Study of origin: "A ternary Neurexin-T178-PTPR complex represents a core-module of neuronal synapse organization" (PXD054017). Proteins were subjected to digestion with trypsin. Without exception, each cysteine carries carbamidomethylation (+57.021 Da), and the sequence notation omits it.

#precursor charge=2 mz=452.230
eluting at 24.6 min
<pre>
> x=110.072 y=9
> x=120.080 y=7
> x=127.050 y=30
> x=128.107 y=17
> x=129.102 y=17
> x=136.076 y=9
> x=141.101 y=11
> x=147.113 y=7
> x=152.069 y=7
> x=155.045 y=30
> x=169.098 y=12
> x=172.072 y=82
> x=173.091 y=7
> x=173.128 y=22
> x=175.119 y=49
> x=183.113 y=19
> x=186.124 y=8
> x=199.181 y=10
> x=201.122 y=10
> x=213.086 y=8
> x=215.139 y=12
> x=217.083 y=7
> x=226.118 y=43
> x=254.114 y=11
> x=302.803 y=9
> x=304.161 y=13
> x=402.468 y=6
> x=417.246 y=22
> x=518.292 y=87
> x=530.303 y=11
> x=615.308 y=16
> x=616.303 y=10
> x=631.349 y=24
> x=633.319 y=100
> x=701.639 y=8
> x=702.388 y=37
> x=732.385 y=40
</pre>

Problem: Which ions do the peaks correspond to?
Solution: y(1) +R at 175.119, y(2) +E at 304.161, y(3) +L at 417.246, y(4) +T at 518.292, y(5) +D at 633.319, y(6) +V at 732.385, b(2) +GN at 172.072, y(5)-H2O at 615.308, b(2)-NH3 at 155.045, b(3)-NH3 at 254.114, int. TL at 215.139, int. DT at 217.083

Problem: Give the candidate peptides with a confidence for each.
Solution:
1) GNVDTLER | confident

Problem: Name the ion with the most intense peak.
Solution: That peak, m/z 633.319, is y(5): the last 5 residues (DTLER), charge 1+.

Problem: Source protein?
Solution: Ca2+ voltage sensitive potassium channel STREX variant (Q9EQ27, Mus musculus), residues 32 to 39 (not unique: other genes encoding it, 3).